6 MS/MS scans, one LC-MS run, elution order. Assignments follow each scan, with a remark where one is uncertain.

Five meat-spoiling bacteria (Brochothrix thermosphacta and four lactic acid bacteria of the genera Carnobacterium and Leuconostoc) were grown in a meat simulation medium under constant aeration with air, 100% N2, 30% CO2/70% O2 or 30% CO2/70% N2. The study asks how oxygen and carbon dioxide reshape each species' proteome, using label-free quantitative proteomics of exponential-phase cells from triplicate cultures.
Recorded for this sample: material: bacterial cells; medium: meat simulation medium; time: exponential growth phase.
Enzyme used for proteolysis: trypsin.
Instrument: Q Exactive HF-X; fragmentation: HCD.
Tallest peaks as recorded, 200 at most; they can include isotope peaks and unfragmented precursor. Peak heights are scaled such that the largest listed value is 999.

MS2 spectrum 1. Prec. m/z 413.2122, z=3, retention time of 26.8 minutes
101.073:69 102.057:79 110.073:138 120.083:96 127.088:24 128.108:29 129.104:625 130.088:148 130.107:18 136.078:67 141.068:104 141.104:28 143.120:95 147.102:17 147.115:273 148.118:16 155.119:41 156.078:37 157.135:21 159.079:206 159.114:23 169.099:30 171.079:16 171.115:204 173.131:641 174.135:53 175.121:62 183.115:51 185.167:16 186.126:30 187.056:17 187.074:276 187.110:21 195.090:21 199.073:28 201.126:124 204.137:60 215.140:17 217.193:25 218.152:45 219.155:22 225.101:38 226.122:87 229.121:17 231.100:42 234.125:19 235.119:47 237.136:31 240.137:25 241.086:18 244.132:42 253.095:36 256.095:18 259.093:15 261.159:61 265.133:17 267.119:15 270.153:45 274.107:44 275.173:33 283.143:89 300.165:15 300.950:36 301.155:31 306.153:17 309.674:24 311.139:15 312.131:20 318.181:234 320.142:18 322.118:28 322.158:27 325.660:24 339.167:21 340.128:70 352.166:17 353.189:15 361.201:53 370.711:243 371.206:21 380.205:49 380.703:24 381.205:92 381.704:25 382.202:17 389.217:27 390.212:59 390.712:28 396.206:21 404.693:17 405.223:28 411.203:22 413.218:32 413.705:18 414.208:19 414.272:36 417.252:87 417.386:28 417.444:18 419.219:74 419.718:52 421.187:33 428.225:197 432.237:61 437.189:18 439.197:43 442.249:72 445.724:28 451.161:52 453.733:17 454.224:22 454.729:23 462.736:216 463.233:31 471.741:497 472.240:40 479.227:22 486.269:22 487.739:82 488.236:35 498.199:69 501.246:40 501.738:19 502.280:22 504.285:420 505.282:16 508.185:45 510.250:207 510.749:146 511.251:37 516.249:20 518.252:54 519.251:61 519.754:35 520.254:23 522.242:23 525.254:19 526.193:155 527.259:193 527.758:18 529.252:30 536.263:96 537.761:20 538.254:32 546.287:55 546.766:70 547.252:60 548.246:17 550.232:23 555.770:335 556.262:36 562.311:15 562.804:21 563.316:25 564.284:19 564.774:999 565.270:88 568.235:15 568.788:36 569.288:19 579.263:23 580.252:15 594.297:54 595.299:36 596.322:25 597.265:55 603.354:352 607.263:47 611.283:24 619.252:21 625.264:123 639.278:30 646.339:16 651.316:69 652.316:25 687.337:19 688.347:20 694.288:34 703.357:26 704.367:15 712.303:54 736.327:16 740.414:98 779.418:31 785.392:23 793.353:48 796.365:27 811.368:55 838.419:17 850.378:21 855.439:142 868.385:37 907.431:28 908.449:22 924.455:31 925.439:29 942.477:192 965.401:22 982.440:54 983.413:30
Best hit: TVEEK(+57.02)FDNAK 0.45; else TVEEKFD(+57.02)NAK 0.25
The doubt is over which residue is modified.
Measured neutral mass: 1236.615 Da
Interpreted peaks (top candidate): Imm-E 102.057 | Imm-F 120.083 | y1-H2O+ 129.104 | y1-NH3+ 130.088 | y1-H2O+ isotope 130.107 | y1+ 147.115 | y1+ isotope 148.118 | a2+ 173.131 | a2+ isotope 174.135 | b2-H2O+ 183.115 | b2+ 201.126 | y2+ 218.152 | y6-H2O++ 381.205 | y6-H2O++ isotope 381.704 | y6-H2O++ 2nd isotope 382.202 | y6++ 390.212 | y6++ isotope 390.712 | b6++ 396.206 | y7-H2O++ 445.724 | y7++ 454.729 | b8-H2O++ 501.738 | y8-H2O++ 510.250 | y8-H2O++ isotope 510.749 | y8-H2O++ 2nd isotope 511.251 | y8++ 519.251 | y8++ isotope 519.754 | y8++ 2nd isotope 520.254 | y9++ 568.788 | y9++ isotope 569.288 | y5+ 594.297 | y5+ isotope 595.299 | y6+ 779.418 | y7+ 908.449

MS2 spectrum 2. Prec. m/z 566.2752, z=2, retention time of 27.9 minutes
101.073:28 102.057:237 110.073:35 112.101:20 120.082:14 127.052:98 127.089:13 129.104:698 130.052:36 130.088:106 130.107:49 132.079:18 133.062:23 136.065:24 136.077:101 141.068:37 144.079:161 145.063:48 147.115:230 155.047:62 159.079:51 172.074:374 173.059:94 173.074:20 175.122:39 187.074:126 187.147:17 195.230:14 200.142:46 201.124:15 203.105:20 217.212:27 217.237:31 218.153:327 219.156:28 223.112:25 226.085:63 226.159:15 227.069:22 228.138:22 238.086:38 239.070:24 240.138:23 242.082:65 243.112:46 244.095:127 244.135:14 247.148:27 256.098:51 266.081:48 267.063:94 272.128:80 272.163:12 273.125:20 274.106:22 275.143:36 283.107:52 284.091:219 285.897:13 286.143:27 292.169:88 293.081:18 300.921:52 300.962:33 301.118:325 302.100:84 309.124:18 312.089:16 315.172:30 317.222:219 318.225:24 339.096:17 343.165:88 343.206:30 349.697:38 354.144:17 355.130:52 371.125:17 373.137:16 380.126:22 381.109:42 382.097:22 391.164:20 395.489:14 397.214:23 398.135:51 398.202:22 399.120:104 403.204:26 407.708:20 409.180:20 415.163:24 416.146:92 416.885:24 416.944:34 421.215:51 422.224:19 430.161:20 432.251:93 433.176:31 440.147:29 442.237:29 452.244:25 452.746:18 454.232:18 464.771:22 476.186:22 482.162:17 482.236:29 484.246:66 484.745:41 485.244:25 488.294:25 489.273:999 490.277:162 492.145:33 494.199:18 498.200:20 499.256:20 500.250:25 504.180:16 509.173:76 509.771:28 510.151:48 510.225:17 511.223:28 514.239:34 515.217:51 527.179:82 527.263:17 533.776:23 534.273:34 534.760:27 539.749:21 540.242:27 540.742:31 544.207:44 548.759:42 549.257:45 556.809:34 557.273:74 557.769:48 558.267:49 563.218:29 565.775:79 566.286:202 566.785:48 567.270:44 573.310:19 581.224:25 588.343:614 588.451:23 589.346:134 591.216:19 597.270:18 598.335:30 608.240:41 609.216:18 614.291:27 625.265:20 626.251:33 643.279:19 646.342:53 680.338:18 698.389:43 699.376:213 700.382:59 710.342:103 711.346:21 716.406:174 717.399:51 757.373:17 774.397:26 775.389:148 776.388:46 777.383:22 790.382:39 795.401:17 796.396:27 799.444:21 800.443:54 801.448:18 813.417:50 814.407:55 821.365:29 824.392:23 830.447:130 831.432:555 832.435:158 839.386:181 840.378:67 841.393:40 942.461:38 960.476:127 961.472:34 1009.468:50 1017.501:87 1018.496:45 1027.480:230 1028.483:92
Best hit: NGEN(+0.98)QVGDVAK 0.99
Precursor mass error: +13.7 ppm | Measured neutral mass: 1130.536 Da
Interpreted peaks: Imm-Q 101.073 | Imm-E 102.057 | y1-H2O+ 129.104 | y1-NH3+ 130.088 | y1-H2O+ isotope 130.107 | a2+ 144.079 | GD-CO internal 145.063 | y1+ 147.115 | b2-NH3+ 155.047 | GE-CO internal 159.079 | b2+ 172.074 | GD internal 173.059 | GE internal 187.074 | y2-H2O+ 200.142 | y2-NH3+ 201.124 | y2+ 218.153 | y2+ isotope 219.156 | QV internal 228.138 | N(+0.98)Q internal 244.095 | VGD internal 272.128 | a3+ 273.125 | b3-H2O+ 283.107 | b3-NH3+ 284.091 | DVA internal 286.143 | b3+ 301.118 | GEN(+0.98) internal 302.100 | y3+ 317.222 | y3+ isotope 318.225 | N(+0.98)QV internal 343.165 | y7-H2O++ 349.697 | EN(+0.98)Q-H2O internal 355.130 | EN(+0.98)Q internal 373.137 | b4-H2O+ 398.135 | b4-NH3+ 399.120 | y8-NH3++ 407.708 | b4+ 416.146 | GEN(+0.98)Q internal 430.161 | y4+ 432.251 | y5+ 489.273 | y5+ isotope 490.277 | y10-H2O++ 500.250 | b5-NH3+ 527.179 | b5+ 544.207 | prec-H2O++ 557.273 | prec-H2O++ isotope 557.769 | prec-H2O++ 2nd isotope 558.267 | y6+ 588.343 | y6+ isotope 589.346 | b6-H2O+ 625.265 | b6-NH3+ 626.251 | b6+ 643.279 | y7-H2O+ 698.389 | y7-NH3+ 699.376 | y7-NH3+ isotope 700.382 | y7+ 716.406 | y8-H2O+ 813.417 | y8-NH3+ 814.407 | y8+ 831.432 | y8+ isotope 832.435 | y9-H2O+ 942.461 | y9+ 960.476 | y9+ isotope 961.472 | y10+ 1017.501 | y10+ isotope 1018.496

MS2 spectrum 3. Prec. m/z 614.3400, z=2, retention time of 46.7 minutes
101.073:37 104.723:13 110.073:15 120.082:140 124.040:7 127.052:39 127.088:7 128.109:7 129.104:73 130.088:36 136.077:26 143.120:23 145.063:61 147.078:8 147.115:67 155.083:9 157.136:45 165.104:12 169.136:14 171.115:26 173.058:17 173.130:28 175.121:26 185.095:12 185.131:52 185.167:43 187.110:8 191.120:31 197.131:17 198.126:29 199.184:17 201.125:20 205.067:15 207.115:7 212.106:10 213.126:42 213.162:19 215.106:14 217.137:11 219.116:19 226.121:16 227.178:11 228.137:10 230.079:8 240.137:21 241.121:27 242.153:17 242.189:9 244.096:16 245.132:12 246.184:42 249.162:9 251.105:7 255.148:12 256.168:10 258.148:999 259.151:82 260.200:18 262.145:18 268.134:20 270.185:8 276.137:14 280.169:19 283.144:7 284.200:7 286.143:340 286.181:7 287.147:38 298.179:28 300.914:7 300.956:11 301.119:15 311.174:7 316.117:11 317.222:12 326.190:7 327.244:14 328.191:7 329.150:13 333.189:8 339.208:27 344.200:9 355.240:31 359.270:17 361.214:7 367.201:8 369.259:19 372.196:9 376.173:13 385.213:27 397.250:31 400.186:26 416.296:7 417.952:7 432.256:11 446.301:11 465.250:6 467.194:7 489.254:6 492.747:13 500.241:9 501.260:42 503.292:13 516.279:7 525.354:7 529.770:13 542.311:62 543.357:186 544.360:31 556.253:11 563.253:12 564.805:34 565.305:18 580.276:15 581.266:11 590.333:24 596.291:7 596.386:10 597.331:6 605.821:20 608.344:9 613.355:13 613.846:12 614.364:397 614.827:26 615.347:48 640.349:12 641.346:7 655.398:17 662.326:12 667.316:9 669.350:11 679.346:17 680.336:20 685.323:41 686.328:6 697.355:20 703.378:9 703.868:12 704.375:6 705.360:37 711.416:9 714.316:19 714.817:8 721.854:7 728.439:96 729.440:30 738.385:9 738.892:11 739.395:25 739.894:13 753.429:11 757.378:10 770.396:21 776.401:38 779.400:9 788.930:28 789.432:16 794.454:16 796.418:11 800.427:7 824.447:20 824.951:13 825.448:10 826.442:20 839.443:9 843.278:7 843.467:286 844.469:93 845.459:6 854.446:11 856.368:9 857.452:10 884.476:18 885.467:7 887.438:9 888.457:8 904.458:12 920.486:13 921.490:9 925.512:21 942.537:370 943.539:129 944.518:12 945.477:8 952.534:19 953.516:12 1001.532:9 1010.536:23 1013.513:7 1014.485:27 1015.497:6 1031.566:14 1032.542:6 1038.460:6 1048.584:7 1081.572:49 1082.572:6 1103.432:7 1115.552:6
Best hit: (+57.02)-DLVDNAPSIVK 0.65; else D(+57.02)LVDNAPSIVK 0.20
The doubt is over which residue is modified.
Measured neutral mass: 1226.665 Da
Interpreted peaks (top candidate): y1-H2O+ 129.104 | y1-NH3+ 130.088 | a1+ 145.063 | y1+ 147.115 | b1+ 173.058 | SI-CO internal 173.130 | PS internal 185.095 | LV-CO internal 185.167 | VD-CO internal 187.110 | SI internal 201.125 | LV internal 213.162 | VD internal 215.106 | DN internal 230.079 | y2+ 246.184 | a2+ 258.148 | a2+ isotope 259.151 | b2-H2O+ 268.134 | PSI-H2O internal 280.169 | NAP internal 283.144 | b2+ 286.143 | b2+ isotope 287.147 | PSI internal 298.179 | DNA internal 301.119 | LVD internal 328.191 | VDN internal 329.150 | y3+ 359.270 | b3-H2O+ 367.201 | b3+ 385.213 | PSIV internal 397.250 | VDNA internal 400.186 | y4+ 446.301 | b4+ 500.241 | y5+ 543.357 | y5+ isotope 544.360 | y6-H2O+ 596.386 | prec-NH3++ 605.821 | b6-H2O+ 667.316 | b6+ 685.323 | b6+ isotope 686.328 | y7-NH3+ 711.416 | y7+ 728.439 | y7+ isotope 729.440 | y8-NH3+ 826.442 | y8+ 843.467 | y8+ isotope 844.469 | y9-NH3+ 925.512 | y9+ 942.537 | y9+ isotope 943.539 | b10+ 1081.572 | b10+ isotope 1082.572

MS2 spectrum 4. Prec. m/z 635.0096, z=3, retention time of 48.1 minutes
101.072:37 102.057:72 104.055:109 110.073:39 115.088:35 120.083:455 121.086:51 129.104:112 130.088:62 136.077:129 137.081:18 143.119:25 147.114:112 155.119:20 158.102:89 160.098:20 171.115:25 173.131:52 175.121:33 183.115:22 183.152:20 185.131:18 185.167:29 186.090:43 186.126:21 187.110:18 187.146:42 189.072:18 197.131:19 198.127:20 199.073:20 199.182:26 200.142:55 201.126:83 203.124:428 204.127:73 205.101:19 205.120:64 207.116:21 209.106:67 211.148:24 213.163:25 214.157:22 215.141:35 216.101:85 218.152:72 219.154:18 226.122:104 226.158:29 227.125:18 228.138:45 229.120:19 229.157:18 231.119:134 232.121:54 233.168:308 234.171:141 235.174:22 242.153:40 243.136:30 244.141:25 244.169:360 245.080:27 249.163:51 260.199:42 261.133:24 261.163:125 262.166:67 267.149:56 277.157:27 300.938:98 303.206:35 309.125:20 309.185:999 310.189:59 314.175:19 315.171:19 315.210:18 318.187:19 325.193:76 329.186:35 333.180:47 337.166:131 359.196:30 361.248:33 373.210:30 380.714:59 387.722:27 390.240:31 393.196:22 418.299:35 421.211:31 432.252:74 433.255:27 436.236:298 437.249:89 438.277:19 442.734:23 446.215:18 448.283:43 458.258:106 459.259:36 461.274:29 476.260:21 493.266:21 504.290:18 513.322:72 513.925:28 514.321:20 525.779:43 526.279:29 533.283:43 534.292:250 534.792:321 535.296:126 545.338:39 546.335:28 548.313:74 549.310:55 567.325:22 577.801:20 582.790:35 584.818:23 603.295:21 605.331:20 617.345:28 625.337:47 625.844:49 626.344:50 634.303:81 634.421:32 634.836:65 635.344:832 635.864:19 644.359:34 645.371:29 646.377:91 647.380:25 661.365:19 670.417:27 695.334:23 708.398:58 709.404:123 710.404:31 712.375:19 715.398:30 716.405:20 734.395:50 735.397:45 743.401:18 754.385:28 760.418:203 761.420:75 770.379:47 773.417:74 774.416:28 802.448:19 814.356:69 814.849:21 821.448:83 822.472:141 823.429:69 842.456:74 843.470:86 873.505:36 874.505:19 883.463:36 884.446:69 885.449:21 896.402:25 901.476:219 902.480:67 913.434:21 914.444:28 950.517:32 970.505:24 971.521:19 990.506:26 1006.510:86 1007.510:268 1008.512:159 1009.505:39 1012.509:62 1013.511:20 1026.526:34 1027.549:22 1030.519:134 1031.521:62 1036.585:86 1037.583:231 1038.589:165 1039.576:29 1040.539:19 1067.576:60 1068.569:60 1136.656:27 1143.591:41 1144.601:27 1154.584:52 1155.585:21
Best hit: AHQVPLNLEQN(-17.03)DLSTLK 0.65; else AHQVPLNLEQ(-17.03)NDLSTLK 0.10
The doubt is over which residue is modified.
Measured neutral mass: 1902.007 Da
Interpreted peaks (top candidate): Imm-Q 101.072 | Imm-E 102.057 | Imm-H 110.073 | y1-H2O+ 129.104 | y1-NH3+ 130.088 | y1+ 147.114 | b2+ 209.106 | y2+ 260.199 | b5++ 267.149 | QVP internal 325.193 | b3+ 337.166 | y3+ 361.248 | b7++ 380.714 | b4+ 436.236 | b8++ 437.249 | QVPL internal 438.277 | y8-NH3++ 442.734 | y4+ 448.283 | b9-NH3++ 493.266 | b5+ 533.283 | PLNLE internal 567.325 | b6+ 646.377 | b6+ isotope 647.380 | y13++ 734.395 | b7-NH3+ 743.401 | b7+ 760.418 | b7+ isotope 761.420 | y7+ 773.417 | y7+ isotope 774.416 | b8+ 873.505 | b8+ isotope 874.505 | y8-H2O+ 883.463 | y8-NH3+ 884.446 | y8-NH3+ isotope 885.449 | y8+ 901.476 | y8+ isotope 902.480 | y9-H2O+ 1012.509 | y9-H2O+ isotope 1013.511 | y9+ 1030.519 | y9+ isotope 1031.521 | y10+ 1143.591 | y10+ isotope 1144.601

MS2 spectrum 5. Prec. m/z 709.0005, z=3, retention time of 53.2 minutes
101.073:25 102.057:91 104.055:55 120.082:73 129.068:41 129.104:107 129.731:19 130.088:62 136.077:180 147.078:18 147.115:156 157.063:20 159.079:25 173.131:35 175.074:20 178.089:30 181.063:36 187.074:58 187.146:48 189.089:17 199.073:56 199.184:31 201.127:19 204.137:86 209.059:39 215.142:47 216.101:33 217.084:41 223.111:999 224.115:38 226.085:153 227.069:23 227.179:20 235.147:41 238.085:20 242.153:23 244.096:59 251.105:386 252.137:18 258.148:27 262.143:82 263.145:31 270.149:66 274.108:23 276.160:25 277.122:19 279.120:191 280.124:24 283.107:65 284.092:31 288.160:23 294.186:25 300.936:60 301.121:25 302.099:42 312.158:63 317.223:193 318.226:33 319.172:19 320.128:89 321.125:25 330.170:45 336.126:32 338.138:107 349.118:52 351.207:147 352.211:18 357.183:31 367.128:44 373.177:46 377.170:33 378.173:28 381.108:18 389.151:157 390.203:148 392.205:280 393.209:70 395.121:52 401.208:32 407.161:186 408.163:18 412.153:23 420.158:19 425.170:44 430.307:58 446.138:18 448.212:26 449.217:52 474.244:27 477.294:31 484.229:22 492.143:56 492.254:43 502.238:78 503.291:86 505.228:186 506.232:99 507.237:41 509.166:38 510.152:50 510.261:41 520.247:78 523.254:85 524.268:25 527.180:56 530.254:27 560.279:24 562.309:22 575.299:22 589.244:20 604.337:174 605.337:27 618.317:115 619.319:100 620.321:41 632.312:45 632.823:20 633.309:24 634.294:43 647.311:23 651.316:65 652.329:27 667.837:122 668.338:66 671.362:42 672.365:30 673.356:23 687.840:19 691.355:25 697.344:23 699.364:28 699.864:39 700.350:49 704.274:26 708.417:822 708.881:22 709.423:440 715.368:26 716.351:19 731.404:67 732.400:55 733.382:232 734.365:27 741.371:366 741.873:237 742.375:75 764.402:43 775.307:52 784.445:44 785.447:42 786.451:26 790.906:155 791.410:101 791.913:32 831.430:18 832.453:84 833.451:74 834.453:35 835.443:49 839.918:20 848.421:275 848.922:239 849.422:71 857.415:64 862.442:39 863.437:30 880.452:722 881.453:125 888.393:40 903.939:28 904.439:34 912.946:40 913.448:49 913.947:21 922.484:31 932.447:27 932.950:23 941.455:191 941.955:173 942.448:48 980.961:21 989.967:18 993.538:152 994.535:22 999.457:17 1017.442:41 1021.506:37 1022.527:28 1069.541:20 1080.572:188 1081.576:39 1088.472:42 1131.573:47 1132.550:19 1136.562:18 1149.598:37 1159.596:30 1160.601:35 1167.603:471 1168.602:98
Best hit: ENGEDVFAH(+57.02)FSAIQGDGFK 0.70
Measured neutral mass: 2123.980 Da
Interpreted peaks: Imm-Q 101.073 | a1+ 102.057 | Imm-F 120.082 | y1-H2O+ 129.104 | y1-NH3+ 130.088 | y1+ 147.115 | a2+ 216.101 | b2-H2O+ 226.085 | b2-NH3+ 227.069 | b2+ 244.096 | b3-H2O+ 283.107 | b3-NH3+ 284.092 | y2+ 294.186 | b3+ 301.121 | DGF internal 320.128 | y3+ 351.207 | y3+ isotope 352.211 | b4-H2O+ 412.153 | y5+ 523.254 | b5-H2O+ 527.180 | y11++ 632.312 | y6-NH3+ 634.294 | y6+ 651.316 | y12++ 667.837 | y12++ isotope 668.338 | y13++ 741.371 | y13++ isotope 741.873 | y13++ 2nd isotope 742.375 | y7+ 764.402 | y14++ 790.906 | y14++ isotope 791.410 | y14++ 2nd isotope 791.913 | y8+ 835.443 | y15++ 848.421 | y15++ isotope 848.922 | y15++ 2nd isotope 849.422 | y16-H2O++ 903.939 | y16-H2O++ isotope 904.439 | y16++ 912.946 | y16++ isotope 913.448 | y16++ 2nd isotope 913.947 | y17-H2O++ 932.447 | y17-H2O++ isotope 932.950 | y17++ 941.455 | y17++ isotope 941.955 | y17++ 2nd isotope 942.448 | y18-NH3++ 989.967 | y10+ 1069.541

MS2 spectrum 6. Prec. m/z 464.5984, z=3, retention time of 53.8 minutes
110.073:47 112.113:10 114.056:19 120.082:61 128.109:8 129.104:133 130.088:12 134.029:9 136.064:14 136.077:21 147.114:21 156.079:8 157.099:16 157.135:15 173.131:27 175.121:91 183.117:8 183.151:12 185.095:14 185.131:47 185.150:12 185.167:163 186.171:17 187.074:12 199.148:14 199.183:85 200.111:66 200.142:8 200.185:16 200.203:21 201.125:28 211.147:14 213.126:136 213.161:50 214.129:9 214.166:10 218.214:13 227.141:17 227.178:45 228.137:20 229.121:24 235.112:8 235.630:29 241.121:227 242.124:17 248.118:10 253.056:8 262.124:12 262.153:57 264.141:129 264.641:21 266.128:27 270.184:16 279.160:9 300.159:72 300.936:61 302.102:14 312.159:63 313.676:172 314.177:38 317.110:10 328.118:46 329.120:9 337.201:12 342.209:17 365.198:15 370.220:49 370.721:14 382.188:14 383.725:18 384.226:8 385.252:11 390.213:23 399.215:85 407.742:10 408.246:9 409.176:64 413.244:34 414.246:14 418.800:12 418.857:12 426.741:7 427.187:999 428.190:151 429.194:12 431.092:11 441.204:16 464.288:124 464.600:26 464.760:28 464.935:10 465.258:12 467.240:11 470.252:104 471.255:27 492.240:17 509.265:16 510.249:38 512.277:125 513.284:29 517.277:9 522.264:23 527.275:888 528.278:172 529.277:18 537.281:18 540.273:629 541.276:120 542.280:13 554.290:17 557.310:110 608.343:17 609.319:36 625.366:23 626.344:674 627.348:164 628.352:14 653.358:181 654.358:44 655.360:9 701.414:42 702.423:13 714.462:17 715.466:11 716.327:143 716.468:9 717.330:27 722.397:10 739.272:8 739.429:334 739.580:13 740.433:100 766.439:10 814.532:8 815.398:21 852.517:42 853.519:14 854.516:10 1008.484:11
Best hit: (+26.02)-VDADLIIVGAHSR 0.90
Precursor mass error: +11.8 ppm | Measured neutral mass: 1390.773 Da
Interpreted peaks: Imm-H 110.073 | VG-CO internal 129.104 | VG internal 157.099 | y1+ 175.121 | IV-CO internal 185.167 | IV-CO internal isotope 186.171 | DA internal 187.074 | LI-CO internal 199.183 | y3++ 200.111 | LI-CO internal isotope 200.185 | DL-CO internal 201.125 | a2+ 213.126 | IV internal 213.161 | a2+ isotope 214.129 | IV internal isotope 214.166 | LI internal 227.178 | VGA internal 228.137 | DL internal 229.121 | y4++ 235.630 | b2+ 241.121 | b2+ isotope 242.124 | y2+ 262.153 | y5++ 264.141 | y5++ isotope 264.641 | GAH internal 266.128 | IVG internal 270.184 | ADL internal 300.159 | DAD internal 302.102 | b3+ 312.159 | y6++ 313.676 | y6++ isotope 314.177 | DLI internal 342.209 | VGAH internal 365.198 | y7++ 370.220 | y7++ isotope 370.721 | y3-NH3+ 382.188 | y3+ 399.215 | b4-H2O+ 409.176 | ADLI internal 413.244 | ADLI internal isotope 414.246 | b4+ 427.187 | b4+ isotope 428.190 | b4+ 2nd isotope 429.194 | prec+++ 464.600 | prec+++ isotope 464.935 | y4+ 470.252 | y4+ isotope 471.255 | y5-H2O+ 509.265 | y5-NH3+ 510.249 | a5+ 512.277 | a5+ isotope 513.284 | b5-H2O+ 522.264 | y5+ 527.275 | y5+ isotope 528.278 | y5+ 2nd isotope 529.277 | b5+ 540.273 | b5+ isotope 541.276 | b5+ 2nd isotope 542.280 | y6-NH3+ 609.319 | a6+ 625.366 | y6+ 626.344 | y6+ isotope 627.348 | y6+ 2nd isotope 628.352 | b6+ 653.358 | b6+ isotope 654.358 | b6+ 2nd isotope 655.360 | y7-NH3+ 722.397 | y7+ 739.429 | y7+ isotope 740.433 | b7+ 766.439 | y8+ 852.517 | y8+ isotope 853.519 | y8+ 2nd isotope 854.516